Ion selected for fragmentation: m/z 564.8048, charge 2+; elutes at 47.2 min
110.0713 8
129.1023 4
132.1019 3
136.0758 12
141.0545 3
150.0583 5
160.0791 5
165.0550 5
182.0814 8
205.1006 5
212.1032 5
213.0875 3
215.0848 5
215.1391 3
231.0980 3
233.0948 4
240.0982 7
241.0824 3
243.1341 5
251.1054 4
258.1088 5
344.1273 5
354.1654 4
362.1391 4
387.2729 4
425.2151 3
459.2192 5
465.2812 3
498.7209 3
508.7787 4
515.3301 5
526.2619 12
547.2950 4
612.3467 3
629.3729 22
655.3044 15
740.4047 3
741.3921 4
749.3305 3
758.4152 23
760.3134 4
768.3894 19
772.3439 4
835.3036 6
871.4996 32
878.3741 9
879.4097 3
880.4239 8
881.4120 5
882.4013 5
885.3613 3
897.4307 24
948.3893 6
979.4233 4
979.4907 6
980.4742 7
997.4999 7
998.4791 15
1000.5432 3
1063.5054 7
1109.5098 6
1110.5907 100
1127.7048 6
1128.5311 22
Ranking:
- QELENQRVL: near certain
Calculated mass: 1127.5935 Da | Error: +1.4 ppm | Intensity explained: 28% | Organism: Homo sapiens | Neutral mass: 1127.595 Da
Fragment matches: y1 (132.1019); y3 (387.2729); y4 (515.3301); y5 (629.3729); y6 (758.4152); y7 (871.4996); y8 (1000.5432); b2 (258.1088); b8 (997.4999); y5-NH3 (612.3467); y6-H2O (740.4047); y6-NH3 (741.3921); b2-H2O (240.0982); b2-NH3 (241.0824); b3-NH3 (354.1654); b7-H2O (880.4239); b7-NH3 (881.4120); b8-H2O (979.4907); b8-NH3 (980.4742)

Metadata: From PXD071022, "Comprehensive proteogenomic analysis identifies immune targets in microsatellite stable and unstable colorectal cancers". The material is from Homo sapiens. Conditions of this sample: material: primary tumor tissue (large intestine); clinical group: colorectal adenocarcinoma; extract: HLA class I peptides (W6/32 immunoprecipitation). Enzyme: none (no digestion step). These spectra were measured on Orbitrap Ascend.